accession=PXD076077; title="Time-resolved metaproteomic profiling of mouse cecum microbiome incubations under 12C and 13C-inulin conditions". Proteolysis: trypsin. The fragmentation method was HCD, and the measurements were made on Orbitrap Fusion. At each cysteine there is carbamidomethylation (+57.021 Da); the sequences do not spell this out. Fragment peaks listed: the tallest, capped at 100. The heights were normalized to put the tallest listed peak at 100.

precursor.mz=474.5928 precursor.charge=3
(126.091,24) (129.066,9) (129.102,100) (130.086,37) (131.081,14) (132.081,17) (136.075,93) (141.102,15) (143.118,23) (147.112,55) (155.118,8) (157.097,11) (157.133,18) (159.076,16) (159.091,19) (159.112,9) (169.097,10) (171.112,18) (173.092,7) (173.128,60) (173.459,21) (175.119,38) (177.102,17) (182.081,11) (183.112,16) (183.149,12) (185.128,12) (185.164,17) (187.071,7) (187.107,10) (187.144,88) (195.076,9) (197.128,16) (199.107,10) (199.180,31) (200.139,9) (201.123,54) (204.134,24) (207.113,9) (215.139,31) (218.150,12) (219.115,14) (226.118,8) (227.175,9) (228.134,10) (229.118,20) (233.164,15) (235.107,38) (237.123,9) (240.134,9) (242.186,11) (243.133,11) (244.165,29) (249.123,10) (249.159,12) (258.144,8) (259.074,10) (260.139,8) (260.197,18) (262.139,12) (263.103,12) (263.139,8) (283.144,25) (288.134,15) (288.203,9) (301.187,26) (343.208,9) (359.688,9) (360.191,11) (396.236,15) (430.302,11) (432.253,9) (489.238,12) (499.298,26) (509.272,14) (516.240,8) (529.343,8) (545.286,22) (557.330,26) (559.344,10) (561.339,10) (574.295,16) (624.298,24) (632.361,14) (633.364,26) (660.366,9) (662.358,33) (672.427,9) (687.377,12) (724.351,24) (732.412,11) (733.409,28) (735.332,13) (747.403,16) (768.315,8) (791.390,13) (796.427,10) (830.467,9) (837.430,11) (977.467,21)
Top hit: KILSDIQDGSFAK
Est. probability: 90%
Precursor mass error: +0.3 ppm
Bonds covered: 7 of 12
Order not fixed by the main ion series: K1-I2, L3-D5, I6-Q7, G9-S10
Peak labels:
129.102,y(1)-H2O
147.112,y(1)
201.123,y(2)-NH3
130.086,y(1)-NH3
557.330,b(5)
624.298,y(6)
183.112,y(3)(2+)
509.272,y(5)
735.332,y(7)-NH3
218.150,y(2)
242.186,b(2)
200.139,y(2)-H2O